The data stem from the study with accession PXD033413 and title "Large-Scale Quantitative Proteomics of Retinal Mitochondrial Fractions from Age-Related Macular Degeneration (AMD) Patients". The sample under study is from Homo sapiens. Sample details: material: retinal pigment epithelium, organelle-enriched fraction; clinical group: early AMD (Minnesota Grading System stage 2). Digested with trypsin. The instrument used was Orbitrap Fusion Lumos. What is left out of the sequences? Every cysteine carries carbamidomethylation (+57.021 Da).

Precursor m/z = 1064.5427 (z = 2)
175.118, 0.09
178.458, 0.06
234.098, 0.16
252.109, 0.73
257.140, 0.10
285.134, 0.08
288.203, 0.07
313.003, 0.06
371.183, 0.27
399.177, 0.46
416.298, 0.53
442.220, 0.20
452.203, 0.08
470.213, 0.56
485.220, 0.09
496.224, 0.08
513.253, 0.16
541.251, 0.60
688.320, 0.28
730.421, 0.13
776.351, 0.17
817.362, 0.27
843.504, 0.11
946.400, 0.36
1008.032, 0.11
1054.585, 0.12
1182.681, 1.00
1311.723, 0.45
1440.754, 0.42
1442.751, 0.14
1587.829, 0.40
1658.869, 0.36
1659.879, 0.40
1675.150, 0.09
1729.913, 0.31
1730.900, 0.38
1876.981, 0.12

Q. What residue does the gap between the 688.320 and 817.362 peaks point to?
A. Observed difference: 129.042. Matching residue: glutamate (E). Residue mass: 129.043.

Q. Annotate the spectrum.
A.
416.30,y3
730.42,y6
843.50,y7
1182.68,y10
1311.72,y11
1587.83,y13
1658.87,y14
1729.91,y15
1876.98,y16
252.11,b3
399.18,b4
470.21,b5
541.25,b6
688.32,b7
817.36,b8
946.40,b9
234.10,b3-H2O
452.20,b5-H2O
371.18,a4
442.22,a5
513.25,a6
257.14,internal-HF-CO
285.13,internal-HF
1659.88,y14 M+1

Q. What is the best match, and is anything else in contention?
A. GGHFAAFEEPELLAQDIRK
Est. probability: 99%